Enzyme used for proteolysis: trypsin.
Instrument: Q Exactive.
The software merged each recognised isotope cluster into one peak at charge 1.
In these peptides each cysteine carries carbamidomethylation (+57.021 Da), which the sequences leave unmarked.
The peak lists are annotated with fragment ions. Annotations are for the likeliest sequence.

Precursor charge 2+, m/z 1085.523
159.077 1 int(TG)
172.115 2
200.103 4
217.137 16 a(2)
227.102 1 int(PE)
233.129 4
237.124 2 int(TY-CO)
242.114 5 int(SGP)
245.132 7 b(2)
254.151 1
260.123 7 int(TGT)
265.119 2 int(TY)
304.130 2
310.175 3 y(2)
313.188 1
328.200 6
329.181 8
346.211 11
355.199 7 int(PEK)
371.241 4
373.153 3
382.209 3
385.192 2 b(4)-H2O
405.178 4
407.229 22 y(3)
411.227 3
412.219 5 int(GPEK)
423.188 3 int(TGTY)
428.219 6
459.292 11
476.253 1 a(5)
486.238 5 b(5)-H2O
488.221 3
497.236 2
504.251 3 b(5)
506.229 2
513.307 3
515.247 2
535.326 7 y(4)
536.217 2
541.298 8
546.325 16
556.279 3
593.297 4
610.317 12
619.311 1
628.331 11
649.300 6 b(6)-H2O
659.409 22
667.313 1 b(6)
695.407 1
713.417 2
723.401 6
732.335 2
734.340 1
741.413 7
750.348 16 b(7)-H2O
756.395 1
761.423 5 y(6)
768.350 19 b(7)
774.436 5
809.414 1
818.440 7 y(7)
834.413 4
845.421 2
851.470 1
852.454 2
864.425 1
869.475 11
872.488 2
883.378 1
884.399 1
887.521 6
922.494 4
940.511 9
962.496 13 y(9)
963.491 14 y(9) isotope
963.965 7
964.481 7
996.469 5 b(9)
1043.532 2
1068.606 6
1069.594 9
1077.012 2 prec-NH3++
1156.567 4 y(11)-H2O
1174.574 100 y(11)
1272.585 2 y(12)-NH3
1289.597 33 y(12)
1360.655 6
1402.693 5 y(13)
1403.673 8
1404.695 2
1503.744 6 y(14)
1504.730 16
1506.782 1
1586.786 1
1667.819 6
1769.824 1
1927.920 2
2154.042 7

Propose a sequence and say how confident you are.
MITGTYTIDPDGSGPEKPYK, probability 99%

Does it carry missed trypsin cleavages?
None present.

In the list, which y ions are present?
y2, y3, y4, y6, y7, y9, y11, y12, y13 and y14.

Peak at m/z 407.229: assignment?
For m/z 407.229, the assignment is y(3): the last 3 residues (PYK), charge 1+.